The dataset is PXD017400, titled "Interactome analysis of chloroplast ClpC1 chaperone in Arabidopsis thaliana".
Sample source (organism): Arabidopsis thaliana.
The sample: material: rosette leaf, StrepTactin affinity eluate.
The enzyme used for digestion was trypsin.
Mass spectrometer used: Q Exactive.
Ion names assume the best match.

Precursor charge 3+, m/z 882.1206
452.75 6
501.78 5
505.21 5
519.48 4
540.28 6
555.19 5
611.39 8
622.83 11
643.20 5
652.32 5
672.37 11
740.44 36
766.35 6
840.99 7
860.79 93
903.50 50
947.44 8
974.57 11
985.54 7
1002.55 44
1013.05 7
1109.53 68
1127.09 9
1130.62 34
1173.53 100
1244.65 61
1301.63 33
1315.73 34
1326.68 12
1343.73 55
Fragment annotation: y4+ = 540.28 | y7+ = 947.44 | y9+ = 1173.53 | y10+ = 1301.63 | b5+ = 611.39 | b6+ = 740.44 | b7+ = 903.50 | b8+ = 1002.55 | b8++ = 501.78 | b9+ = 1130.62 | b10+ = 1244.65 | b10++ = 622.83 | b11+ = 1343.73 | b11++ = 672.37 | y9-CH4SO+ = 1109.53 | b8-NH3+ = 985.54 | b11-NH3+ = 1326.68 | a8+ = 974.57 | a11+ = 1315.73 | p-CH4SO+++ = 860.79 | internal PEFM = 505.21 | internal FMEM(ox) = 555.19
Possible sequences:
1. RDILLEYVQNVKPEFMEM(ox)FVK (likely)
2. RDILLEYVQNVKPEFM(ox)EMFVK (long shot)